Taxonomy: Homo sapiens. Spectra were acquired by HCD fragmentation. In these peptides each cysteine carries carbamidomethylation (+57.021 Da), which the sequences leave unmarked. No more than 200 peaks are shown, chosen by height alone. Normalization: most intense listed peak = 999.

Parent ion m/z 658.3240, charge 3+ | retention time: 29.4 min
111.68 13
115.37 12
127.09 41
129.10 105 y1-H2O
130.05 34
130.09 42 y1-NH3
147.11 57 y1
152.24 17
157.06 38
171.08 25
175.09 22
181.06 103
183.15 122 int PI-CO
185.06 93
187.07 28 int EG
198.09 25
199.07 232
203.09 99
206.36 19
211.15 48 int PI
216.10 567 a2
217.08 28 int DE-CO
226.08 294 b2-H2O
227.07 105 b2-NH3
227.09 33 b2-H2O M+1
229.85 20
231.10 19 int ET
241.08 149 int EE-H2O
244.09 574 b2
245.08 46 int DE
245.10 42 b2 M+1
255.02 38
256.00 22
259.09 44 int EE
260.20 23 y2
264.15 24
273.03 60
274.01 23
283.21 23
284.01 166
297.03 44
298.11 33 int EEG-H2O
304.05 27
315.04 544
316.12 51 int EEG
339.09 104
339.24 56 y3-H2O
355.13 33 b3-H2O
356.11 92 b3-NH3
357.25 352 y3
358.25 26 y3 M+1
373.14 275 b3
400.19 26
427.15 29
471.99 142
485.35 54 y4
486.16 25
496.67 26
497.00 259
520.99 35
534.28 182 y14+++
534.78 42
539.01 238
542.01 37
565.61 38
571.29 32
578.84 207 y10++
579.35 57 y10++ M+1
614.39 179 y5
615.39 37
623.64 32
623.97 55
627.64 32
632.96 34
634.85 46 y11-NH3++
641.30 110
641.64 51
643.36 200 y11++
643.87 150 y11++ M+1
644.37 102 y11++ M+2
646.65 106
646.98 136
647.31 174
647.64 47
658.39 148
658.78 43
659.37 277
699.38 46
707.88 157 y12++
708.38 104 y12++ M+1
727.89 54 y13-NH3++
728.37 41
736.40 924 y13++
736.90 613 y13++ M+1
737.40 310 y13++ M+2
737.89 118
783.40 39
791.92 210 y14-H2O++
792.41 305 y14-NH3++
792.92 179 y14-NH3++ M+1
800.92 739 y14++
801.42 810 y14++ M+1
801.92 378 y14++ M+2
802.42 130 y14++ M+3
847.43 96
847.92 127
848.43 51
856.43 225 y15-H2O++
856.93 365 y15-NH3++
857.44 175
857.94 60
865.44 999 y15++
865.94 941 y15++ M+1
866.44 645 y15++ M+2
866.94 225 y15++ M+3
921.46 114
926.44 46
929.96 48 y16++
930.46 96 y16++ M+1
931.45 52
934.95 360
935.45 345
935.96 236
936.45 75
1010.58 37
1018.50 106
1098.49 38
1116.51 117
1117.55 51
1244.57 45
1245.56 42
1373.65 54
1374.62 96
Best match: NEEEGEETGLRDEKPIK (0.99)
Molecular formula: C81H133N23O34; Error: +5.9 ppm; Bonds covered: 12 of 16; Taxon: Homo sapiens; Observed mass: 1971.950 Da; Residues whose order the peaks leave open: T8-D12